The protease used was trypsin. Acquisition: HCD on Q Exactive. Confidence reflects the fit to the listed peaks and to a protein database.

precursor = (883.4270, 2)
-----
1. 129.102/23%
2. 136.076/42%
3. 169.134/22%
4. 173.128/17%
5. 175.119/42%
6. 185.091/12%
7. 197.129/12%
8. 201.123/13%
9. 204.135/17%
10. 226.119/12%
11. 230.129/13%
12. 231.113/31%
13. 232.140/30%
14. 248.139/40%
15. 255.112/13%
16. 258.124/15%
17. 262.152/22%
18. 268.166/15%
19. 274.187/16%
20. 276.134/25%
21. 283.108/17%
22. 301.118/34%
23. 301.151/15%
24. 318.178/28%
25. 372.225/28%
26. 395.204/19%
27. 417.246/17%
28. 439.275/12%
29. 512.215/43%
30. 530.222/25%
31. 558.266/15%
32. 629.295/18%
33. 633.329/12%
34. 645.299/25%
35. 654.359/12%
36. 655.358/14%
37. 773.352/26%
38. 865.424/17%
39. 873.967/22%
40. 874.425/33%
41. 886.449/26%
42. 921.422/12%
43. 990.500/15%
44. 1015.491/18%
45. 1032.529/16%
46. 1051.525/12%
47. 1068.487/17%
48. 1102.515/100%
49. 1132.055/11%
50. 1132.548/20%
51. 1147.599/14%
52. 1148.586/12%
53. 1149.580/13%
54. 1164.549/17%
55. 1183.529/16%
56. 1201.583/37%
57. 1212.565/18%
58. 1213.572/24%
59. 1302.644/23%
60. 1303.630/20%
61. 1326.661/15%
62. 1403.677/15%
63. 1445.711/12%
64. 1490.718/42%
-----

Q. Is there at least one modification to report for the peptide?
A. No, none to report.

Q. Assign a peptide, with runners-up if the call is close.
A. QFSTTVSELQSYYGR
Estimated probability: 99%
Runners-up: nothing close

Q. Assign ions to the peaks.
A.
| m/z | ion |
|---|---|
| 1102.52 | y9 |
| 175.12 | y1 |
| 136.08 | Y immonium |
| 1490.72 | y13 |
| 248.14 | a2 |
| 1201.58 | y10 |
| 874.43 | precursor-H2O++ |
| 232.14 | y2 |
| 773.35 | y6 |
| 886.45 | y7 |
| 276.13 | b2 |
| 645.30 | y5 |
| 1302.64 | y11 |
| 395.20 | y3 |
| 1015.49 | y8 |
| 173.13 | internal TV-CO |
| 1403.68 | y12 |
| 258.12 | b2-H2O |
| 558.27 | y4 |
| 201.12 | internal TV |